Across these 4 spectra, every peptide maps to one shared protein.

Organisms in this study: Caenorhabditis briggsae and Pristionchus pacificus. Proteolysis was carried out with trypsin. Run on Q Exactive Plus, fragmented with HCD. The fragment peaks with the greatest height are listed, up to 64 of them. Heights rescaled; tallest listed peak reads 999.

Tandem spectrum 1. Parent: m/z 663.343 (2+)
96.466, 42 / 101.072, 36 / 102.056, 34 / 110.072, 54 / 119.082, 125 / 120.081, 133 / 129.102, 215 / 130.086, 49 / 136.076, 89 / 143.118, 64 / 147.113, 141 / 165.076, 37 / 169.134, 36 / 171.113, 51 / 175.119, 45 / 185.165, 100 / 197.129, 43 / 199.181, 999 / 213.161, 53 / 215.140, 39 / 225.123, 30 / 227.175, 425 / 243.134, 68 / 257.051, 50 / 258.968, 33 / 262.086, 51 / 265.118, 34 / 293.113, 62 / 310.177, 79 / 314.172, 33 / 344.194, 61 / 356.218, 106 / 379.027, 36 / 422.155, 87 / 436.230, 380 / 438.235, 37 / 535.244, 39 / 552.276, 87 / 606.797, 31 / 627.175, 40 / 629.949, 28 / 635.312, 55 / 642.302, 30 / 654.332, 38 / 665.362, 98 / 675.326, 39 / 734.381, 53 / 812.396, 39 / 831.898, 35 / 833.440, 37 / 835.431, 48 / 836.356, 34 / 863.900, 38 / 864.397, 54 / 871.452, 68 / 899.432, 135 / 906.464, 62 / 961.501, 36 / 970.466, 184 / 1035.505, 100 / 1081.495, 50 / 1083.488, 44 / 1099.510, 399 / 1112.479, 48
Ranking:
#1 LIEASM[Oxidation]LNQYK, 0.99
Identified fragments: 101.072 (immonium Q); 102.056 (immonium E); 129.102 (y1-H2O+); 130.086 (y1-NH3+); 136.076 (immonium Y); 147.113 (y1+); 199.181 (a2+); 215.140 (int. IE-CO); 225.123 (int. IE-H2O); 227.175 (b2+); 243.134 (int. IE); 310.177 (y2+); 314.172 (int. IEA); 356.218 (b3+); 438.235 (y3+); 552.276 (y4+); 606.797 (y10++); 654.332 (p-H2O++); 665.362 (y5+); 812.396 (y6+); 835.431 (y7-CH4SO+); 899.432 (y7+); 906.464 (y8-CH4SO+); 970.466 (y8+); 1035.505 (y9-CH4SO+); 1081.495 (y9-H2O+); 1099.510 (y9+)

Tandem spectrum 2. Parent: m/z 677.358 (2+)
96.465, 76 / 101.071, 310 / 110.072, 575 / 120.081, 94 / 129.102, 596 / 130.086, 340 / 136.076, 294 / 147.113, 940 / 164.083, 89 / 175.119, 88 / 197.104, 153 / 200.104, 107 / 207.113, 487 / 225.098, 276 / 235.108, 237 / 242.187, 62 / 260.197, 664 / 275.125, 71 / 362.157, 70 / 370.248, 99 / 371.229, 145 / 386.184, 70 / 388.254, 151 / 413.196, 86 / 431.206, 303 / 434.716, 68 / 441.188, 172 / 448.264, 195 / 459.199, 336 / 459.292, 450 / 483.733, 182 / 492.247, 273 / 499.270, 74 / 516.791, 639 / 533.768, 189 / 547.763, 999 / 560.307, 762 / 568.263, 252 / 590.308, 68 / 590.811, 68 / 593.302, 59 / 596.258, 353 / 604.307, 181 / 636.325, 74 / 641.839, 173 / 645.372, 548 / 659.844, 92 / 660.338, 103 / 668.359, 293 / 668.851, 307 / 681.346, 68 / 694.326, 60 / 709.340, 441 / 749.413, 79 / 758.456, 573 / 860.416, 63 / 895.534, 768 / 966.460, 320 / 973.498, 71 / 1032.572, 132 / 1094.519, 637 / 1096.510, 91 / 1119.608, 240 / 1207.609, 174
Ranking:
#1 AYSHHLWAQIK, 0.99
Identified fragments: 101.071 (immonium Q); 110.072 (immonium H); 129.102 (y1-H2O+); 130.086 (y1-NH3+); 136.076 (immonium Y); 147.113 (y1+); 197.104 (int. SH-CO); 200.104 (int. AQ); 207.113 (a2+); 225.098 (int. SH); 235.108 (b2+); 242.187 (y2-H2O+); 260.197 (y2+); 275.125 (int. HH); 362.157 (int. SHH); 370.248 (y3-H2O+); 371.229 (y3-NH3+); 386.184 (int. WAQ); 388.254 (y3+); 431.206 (a4+); 441.188 (b4-H2O+); 448.264 (y7++); 459.199 (b4+); 459.292 (y4+); 483.733 (b8++); 499.270 (int. LWAQ); 516.791 (y8++); 547.763 (b9++); 560.307 (y9++); 568.263 (a5+); 596.258 (b5+); 604.307 (b10++); 641.839 (y10++); 645.372 (y5+); 668.851 (p-NH3++); 681.346 (a6+); 709.340 (b6+); 758.456 (y6+); 966.460 (b8+); 1032.572 (y8+); 1094.519 (b9+); 1119.608 (y9+); 1207.609 (b10+)

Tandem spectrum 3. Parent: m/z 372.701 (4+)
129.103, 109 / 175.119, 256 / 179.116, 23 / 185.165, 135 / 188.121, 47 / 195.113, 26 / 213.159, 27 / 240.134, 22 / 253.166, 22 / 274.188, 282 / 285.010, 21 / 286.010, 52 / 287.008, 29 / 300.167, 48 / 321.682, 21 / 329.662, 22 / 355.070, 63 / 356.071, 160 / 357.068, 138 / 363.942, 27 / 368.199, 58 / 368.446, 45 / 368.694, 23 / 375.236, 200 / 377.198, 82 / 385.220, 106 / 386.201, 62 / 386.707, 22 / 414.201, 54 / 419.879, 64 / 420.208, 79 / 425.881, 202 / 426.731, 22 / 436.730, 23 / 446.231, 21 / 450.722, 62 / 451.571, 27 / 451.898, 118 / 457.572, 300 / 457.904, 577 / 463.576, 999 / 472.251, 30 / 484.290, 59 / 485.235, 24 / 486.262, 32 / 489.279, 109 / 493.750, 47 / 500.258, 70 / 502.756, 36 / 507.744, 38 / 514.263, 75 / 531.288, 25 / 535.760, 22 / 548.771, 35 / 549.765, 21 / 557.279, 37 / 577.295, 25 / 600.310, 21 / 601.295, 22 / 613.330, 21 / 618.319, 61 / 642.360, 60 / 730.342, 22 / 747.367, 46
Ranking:
#1 VIRDEKEENTVR, 0.99
Identified fragments: 175.119 (y1+); 179.116 (y3-H2O++); 185.165 (a2+); 188.121 (y3++); 213.159 (b2+); 274.188 (y2+); 368.199 (p-H2O++++); 368.446 (p-NH3++++); 368.694 (p-NH3++++ M+1); 375.236 (y3+); 385.220 (int. IRD); 425.881 (y10+++); 426.731 (b7-H2O++); 463.576 (y11+++); 472.251 (y4-NH3+); 484.290 (b4+); 489.279 (y4+); 493.750 (y8-H2O++); 500.258 (b8++); 502.756 (y8++); 514.263 (int. IRDE); 548.771 (b9-NH3++); 557.279 (b9++); 600.310 (y5-H2O+); 601.295 (y5-NH3+); 613.330 (b5+); 618.319 (y5+); 730.342 (y6-NH3+); 747.367 (y6+)

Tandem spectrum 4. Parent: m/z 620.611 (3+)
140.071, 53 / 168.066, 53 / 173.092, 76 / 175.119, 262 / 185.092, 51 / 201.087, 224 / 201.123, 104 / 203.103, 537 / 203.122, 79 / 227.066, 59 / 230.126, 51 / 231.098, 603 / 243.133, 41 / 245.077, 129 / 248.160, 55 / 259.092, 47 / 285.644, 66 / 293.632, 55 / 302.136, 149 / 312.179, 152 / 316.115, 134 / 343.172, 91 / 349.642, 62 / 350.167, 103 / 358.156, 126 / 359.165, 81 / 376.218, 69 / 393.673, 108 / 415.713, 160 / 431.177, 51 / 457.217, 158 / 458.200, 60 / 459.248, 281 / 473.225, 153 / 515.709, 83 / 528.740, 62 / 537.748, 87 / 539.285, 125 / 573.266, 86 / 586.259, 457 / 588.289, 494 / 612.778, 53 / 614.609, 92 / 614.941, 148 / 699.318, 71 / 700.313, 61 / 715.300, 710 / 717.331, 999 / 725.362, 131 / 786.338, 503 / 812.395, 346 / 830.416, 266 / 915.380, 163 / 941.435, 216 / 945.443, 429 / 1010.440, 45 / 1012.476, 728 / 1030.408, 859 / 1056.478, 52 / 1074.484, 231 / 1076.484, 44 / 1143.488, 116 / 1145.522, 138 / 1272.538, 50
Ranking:
#1 RADNEEAEDIEEFHR, 0.99
Identified fragments: 173.092 (int. EA-CO); 175.119 (y1+); 201.087 (int. EA); 227.066 (int. ED-H2O); 230.126 (y3++); 231.098 (int. EE-CO); 243.133 (int. IE); 245.077 (int. ED); 259.092 (int. EE); 285.644 (y4-H2O++); 293.632 (b5++); 312.179 (y2+); 316.115 (int. AED); 343.172 (b3+); 349.642 (b6-NH3++); 350.167 (y5-H2O++); 358.156 (b6++); 393.673 (b7++); 415.713 (y6++); 457.217 (b4+); 458.200 (b8++); 459.248 (y3+); 473.225 (y7++); 515.709 (b9++); 528.740 (y8-H2O++); 537.748 (y8++); 573.266 (y9++); 586.259 (b5+); 588.289 (y4+); 614.609 (p-H2O+++); 614.941 (p-NH3+++); 699.318 (y5-H2O+); 700.313 (y5-NH3+); 715.300 (b6+); 717.331 (y5+); 786.338 (b7+); 830.416 (y6+); 915.380 (b8+); 945.443 (y7+); 1030.408 (b9+); 1056.478 (y8-H2O+); 1074.484 (y8+); 1143.488 (b10+); 1145.522 (y9+); 1272.538 (b11+)

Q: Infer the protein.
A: Uncharacterized protein (WBGene00093366, A0A2A6BXI2, Pristionchus pacificus).